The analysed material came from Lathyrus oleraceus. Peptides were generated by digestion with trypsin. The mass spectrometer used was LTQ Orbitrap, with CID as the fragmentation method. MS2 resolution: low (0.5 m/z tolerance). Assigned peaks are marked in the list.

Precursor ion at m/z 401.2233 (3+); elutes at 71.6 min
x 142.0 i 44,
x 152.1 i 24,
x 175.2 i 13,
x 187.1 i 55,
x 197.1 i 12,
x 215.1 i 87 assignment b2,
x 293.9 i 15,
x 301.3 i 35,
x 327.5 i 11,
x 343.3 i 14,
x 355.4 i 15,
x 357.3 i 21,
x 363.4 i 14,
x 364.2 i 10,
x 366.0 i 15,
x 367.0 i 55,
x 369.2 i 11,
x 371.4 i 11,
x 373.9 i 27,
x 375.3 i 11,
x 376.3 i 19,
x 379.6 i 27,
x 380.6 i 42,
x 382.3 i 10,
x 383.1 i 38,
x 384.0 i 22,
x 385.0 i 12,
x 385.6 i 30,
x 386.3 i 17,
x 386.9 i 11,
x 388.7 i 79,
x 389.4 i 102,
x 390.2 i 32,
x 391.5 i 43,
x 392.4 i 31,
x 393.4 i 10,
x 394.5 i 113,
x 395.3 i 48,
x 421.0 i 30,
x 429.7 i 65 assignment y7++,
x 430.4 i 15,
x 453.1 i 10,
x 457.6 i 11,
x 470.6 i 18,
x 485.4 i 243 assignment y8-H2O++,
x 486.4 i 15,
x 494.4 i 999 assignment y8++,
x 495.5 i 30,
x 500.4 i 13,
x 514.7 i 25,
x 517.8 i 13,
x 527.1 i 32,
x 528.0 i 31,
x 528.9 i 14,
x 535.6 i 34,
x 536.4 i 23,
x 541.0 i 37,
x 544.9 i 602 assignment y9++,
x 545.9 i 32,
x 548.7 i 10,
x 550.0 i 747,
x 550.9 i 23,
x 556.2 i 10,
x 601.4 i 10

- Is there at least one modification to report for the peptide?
  Modifications to report: none.

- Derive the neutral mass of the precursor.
  (m/z − 1.00728) × 3 = 1200.648 Da.

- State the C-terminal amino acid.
  R, that is, arginine.

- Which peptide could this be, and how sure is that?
  LTEQEANKLR
Posterior probability: 0.99

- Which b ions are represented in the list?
  b2.